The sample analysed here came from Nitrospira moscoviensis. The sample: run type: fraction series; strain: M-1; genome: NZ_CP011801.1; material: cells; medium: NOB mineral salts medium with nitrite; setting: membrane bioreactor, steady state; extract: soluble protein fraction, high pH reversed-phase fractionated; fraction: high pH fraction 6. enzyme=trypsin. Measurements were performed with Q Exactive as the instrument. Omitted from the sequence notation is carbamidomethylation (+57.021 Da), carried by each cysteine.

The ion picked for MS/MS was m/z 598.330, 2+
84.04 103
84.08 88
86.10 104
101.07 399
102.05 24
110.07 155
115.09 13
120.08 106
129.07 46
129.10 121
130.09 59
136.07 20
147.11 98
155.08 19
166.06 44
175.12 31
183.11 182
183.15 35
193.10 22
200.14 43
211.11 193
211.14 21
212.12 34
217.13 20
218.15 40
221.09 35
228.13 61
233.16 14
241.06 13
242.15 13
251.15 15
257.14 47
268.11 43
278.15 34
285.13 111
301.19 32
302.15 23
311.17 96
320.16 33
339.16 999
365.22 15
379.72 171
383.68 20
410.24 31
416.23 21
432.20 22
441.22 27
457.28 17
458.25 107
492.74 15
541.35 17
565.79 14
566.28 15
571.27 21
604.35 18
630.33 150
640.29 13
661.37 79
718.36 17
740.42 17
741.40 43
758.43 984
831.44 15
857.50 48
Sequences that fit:
- [-17.0265]-QVQVPGFRPGK | high, 99%
Mods: cyclisation to pyroglutamate on the N-terminus
Formula: C55H86N16O14
Calculated monoisotopic mass: 1194.6509 Da
Intensity explained: 75%
Protein: Trigger factor (tig, A0A0K2G6S9)
Residues: 40-50
Species: Nitrospira moscoviensis
Measured neutral mass: 1194.645 Da
Explained peaks:
- 84.04: a1+
- 84.08: imm. K-NH3
- 101.07: imm. Q
- 120.08: imm. F
- 129.10: y1-H2O+
- 130.09: y1-NH3+
- 147.11: y1+
- 155.08: PG internal
- 183.11: a2+
- 193.10: b2-H2O+
- 200.14: VQ-CO internal
- 211.11: b2+
- 228.13: VQ internal
- 301.19: y3+
- 302.15: PGF internal
- 311.17: a3+
- 339.16: b3+
- 379.72: y7++
- 457.28: y4+
- 458.25: PGFR internal
- 604.35: y5+
- 661.37: y6+
- 741.40: y7-NH3+
- 758.43: y7+
- 857.50: y8+